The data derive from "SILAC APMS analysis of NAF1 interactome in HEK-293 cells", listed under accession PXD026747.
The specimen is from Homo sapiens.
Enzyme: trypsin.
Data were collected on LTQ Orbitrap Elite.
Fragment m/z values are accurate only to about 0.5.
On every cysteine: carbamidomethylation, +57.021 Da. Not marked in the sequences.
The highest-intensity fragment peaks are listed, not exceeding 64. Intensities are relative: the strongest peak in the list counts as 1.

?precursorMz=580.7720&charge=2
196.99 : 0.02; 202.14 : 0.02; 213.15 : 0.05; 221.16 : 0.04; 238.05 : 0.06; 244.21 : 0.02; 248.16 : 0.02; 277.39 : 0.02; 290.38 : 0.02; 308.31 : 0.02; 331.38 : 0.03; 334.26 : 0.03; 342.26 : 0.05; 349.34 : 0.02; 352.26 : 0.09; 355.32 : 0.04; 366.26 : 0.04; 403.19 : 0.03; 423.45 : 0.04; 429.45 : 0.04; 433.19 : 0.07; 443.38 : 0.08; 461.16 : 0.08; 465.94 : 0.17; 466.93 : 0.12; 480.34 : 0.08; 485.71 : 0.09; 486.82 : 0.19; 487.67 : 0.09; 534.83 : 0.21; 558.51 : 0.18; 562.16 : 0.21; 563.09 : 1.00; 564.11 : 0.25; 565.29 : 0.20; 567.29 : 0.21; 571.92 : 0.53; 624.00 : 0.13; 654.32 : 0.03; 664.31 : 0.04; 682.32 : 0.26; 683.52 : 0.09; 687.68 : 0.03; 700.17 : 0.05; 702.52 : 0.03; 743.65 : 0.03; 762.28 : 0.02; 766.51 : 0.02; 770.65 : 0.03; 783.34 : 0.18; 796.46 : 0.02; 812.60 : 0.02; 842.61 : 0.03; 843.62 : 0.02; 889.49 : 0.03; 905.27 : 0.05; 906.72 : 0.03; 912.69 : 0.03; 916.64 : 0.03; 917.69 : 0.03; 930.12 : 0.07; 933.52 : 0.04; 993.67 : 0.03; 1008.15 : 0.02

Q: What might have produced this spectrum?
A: {"ETFTDSNQSK[Label:2H(4)]": 0.99}

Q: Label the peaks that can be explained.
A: 213.15 = b2-H2O; 221.16 = y2-NH3; 238.05 = y2; 366.26 = y3; 461.16 = b4-H2O; 465.94 = y8^2; 480.34 = y4; 567.29 = y5; 571.92 = p-H2O^2; 682.32 = y6; 683.52 = y6 13C; 783.34 = y7; 905.27 = b8-H2O

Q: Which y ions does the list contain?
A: y2, y3, y4, y5, y6, y7 and y8.